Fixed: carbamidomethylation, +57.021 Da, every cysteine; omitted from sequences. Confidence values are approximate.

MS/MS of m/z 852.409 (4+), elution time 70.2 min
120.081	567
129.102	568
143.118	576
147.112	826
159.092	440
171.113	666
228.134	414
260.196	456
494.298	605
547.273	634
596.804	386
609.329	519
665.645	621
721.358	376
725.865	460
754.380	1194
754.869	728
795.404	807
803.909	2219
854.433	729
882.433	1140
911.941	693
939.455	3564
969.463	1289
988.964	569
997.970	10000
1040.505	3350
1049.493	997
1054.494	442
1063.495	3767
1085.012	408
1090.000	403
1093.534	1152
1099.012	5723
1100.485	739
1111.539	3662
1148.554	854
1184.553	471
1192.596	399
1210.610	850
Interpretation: AGVLAGHDNRVSCLGVTDDGMAVATGSWDSFLK (confident, 99%)
PTMs: only the fixed ones
Calculated mass: 3405.6082 Da
Intensity explained: 94%
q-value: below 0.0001
Neutral mass: 3405.607 Da
Identified fragments:
| m/z | ion |
|---|---|
| 147.11 | y1 |
| 260.20 | y2 |
| 494.30 | y4 |
| 609.33 | y5 |
| 795.40 | y6 |
| 882.43 | y7 |
| 939.46 | y8 |
| 1040.51 | y9 |
| 1111.54 | y10 |
| 1210.61 | y11 |
| 1093.53 | y31(3+) |
| 228.13 | b3 |
| 721.36 | b8 |
| 725.87 | b14(2+) |
| 754.38 | b15(2+) |
| 803.91 | b16(2+) |
| 854.43 | b17(2+) |
| 911.94 | b18(2+) |
| 969.46 | b19(2+) |
| 997.97 | b20(2+) |
| 665.65 | b20(3+) |
| 1063.50 | b21(2+) |
| 1099.01 | b22(2+) |
| 1148.55 | b23(2+) |
| 129.10 | y1-18 |
| 547.27 | y10-18(2+) |
| 1192.60 | y11-18 |
| 596.80 | y11-18(2+) |
| 988.96 | b20-18(2+) |
| 1054.49 | b21-18(2+) |
| 1090.00 | b22-18(2+) |
| 143.12 | internal LG-28 |
| 171.11 | internal LG |
| 120.08 | F immonium |
| 159.09 | W immonium |

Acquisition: Species in the dataset: Homo sapiens and Mus musculus. Sample details: strain: C57BL/6; material: cerebellum; genotype: Sacs knockout; extract: whole tissue lysate (8 M urea); method: Orbitrap Exploris 480. The proteins were cleaved with trypsin. MS/MS fragmentation: HCD.